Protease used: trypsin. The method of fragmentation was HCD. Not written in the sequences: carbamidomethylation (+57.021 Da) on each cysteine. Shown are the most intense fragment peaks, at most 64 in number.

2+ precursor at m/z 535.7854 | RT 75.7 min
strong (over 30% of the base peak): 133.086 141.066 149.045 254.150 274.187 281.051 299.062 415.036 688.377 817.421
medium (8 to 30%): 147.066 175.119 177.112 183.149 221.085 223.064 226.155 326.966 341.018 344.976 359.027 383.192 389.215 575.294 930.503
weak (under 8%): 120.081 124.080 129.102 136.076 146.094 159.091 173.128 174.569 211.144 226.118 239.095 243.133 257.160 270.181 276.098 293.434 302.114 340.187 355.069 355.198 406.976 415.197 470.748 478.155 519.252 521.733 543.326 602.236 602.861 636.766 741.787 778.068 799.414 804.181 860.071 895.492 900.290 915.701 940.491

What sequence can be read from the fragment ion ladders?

Neutral precursor mass: 1069.556 Da, from m/z 535.7854 at charge 2+.

y ladder from the C-terminus, baseline water + proton = 19.018:
y1 175.119: +156.101 = R
y2 274.187: +99.068 = V
y3 389.215: +115.028 = D
y4 575.294: +186.079 = W
y5 688.377: +113.083 = L/I
y6 817.421: +129.044 = E
y7 930.503: +113.082 = L/I
The gap from the last y ion to the whole peptide (MH+) is 140.06, which corresponds to P with the terminal +43.01

Here is the b series, read from the N-terminus and starting from a proton (1.007):
b1 141.066: +140.059 = P with the terminal +43.01
b2 254.150: +113.084 = L/I
b3 383.192: +129.042 = E

Result: [Carbamyl]-PLELWDVR, 1069.556 Da (calculated). The ladders do not distinguish L from I.

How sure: 99%
Fragment ions:
- 141.066: b1
- 159.091: imm W
- 175.119: y1
- 226.155: a2
- 243.133: internal-LE
- 254.150: b2
- 257.160: y2-NH3
- 274.187: y2
- 302.114: internal-WD
- 355.198: a3
- 383.192: b3
- 389.215: y3
- 415.197: internal-LWD
- 575.294: y4
- 688.377: y5
- 799.414: y6-H2O
- 817.421: y6
- 930.503: y7